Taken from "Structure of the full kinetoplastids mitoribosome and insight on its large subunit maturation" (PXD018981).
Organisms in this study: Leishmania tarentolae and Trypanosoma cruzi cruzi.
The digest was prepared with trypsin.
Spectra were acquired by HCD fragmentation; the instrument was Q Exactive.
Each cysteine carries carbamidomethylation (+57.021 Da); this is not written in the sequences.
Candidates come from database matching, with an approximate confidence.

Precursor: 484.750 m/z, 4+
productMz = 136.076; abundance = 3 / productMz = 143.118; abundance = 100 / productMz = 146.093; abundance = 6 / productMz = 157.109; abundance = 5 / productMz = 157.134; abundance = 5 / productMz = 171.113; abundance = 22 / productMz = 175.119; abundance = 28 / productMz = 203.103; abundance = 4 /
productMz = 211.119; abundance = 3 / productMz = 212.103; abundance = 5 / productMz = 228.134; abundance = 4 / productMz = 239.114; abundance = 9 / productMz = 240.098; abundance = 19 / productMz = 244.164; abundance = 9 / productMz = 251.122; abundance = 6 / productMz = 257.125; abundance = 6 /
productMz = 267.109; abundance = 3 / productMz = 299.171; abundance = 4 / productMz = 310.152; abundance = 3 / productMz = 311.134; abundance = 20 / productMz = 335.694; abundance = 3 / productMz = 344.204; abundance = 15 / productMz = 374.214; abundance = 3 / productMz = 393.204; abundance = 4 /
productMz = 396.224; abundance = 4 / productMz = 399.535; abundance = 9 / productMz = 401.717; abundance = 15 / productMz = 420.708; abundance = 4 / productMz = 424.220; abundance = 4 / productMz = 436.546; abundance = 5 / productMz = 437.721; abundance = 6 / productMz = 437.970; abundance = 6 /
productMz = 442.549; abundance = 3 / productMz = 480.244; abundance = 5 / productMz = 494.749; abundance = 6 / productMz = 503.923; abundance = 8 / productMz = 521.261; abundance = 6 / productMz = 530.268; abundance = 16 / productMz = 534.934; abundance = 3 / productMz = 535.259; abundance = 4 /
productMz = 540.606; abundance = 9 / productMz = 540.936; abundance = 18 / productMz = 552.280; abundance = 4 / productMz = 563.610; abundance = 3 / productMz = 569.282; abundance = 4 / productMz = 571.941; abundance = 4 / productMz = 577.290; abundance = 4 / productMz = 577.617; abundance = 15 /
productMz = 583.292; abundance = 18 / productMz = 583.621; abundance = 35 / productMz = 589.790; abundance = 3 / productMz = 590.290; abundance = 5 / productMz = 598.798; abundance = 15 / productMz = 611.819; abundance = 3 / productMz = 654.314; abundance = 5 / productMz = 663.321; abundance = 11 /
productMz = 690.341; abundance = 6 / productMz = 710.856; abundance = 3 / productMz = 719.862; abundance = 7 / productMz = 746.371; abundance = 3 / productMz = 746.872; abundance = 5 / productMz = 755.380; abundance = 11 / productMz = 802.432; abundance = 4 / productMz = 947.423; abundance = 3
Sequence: AVQQALEHAADDAERRR
Est. probability: 0.99
Modified residues: none
Monoisotopic mass: 1934.9671 Da
Bond coverage: 12 of 16
From protein: Kinteoplast poly(A) polymerase complex 1 subunit (LtaPh_3228700, A0A640KPE5)
Residues: 795-811
Taxon: Leishmania tarentolae
Precursor neutral mass: 1934.971 Da
Residues the ladder does not order: A1-V2, A10-D11, A13-E14
Identified fragments: a2 at 143.118, y1-H2O at 157.109, b2 at 171.113, y1 at 175.119, int. VQ at 228.134, int. EH-CO at 239.114, y3²⁺ at 244.164, int. QQ at 257.125, int. EH at 267.109, b3 at 299.171, y5-NH3²⁺ at 335.694, y5²⁺ at 344.204, y6-NH3²⁺ at 393.204, y10³⁺ at 399.535, y6²⁺ at 401.717, y11³⁺ at 442.549, y12³⁺ at 480.244, y8²⁺ at 494.749, y13³⁺ at 503.923, y9-H2O²⁺ at 521.261, y9²⁺ at 530.268, y10-H2O²⁺ at 589.790, y10-NH3²⁺ at 590.290, y10²⁺ at 598.798, y11-H2O²⁺ at 654.314, y11²⁺ at 663.321, y12-H2O²⁺ at 710.856, y12²⁺ at 719.862, y13-H2O²⁺ at 746.371, y13-NH3²⁺ at 746.872, y13²⁺ at 755.380, y6 at 802.432